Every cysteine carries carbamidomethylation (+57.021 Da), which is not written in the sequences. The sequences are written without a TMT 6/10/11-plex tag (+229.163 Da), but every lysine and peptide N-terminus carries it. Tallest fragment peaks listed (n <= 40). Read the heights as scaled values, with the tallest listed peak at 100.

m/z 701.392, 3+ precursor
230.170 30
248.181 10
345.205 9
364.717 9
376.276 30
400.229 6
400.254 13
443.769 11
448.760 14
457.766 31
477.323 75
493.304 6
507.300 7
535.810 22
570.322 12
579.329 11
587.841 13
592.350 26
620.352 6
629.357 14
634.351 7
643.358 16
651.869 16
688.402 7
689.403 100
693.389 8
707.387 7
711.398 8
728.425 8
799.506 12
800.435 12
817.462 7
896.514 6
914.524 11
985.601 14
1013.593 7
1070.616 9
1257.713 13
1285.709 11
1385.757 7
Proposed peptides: {"RDINVSVGSQQPDTK": "99%"}
Molecular formula: C83[13C]8H154N24[15N]2O30
Calculated monoisotopic mass: 2101.1533 Da
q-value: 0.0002
Measured neutral mass: 2101.154 Da
Peak assignments: 376.276 y1 +K; 477.323 y2 +T; 592.350 y3 +D; 689.403 y4 +P; 345.205 y4(2+); 817.462 y5 +Q; 728.425 b4; 364.717 b4(2+); 914.524 b6 +VS; 457.766 b6(2+); 1013.593 b7 +V; 507.300 b7(2+); 1070.616 b8 +G; 535.810 b8(2+); 579.329 b9(2+) +S; 1285.709 b10 +Q; 643.358 b10(2+); 707.387 b11(2+) +Q; 800.435 y5-NH3; 400.229 y5-H2O(2+); 711.398 b4-NH3; 896.514 b6-H2O; 448.760 b6-H2O(2+); 570.322 b9-H2O(2+); 634.351 b10-H2O(2+); 985.601 a7; 1257.713 a10; 230.170 cleaved tag

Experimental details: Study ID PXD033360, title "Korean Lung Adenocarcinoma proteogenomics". The analysed material came from Homo sapiens. Recorded for this sample: material: lung tissue; clinical group: never-smoker lung adenocarcinoma without EGFR or ALK alteration; extract: tryptic peptides, high-pH reversed-phase fraction, global proteome; fraction: 10. Proteins were digested with trypsin. Measured on Q Exactive (HCD).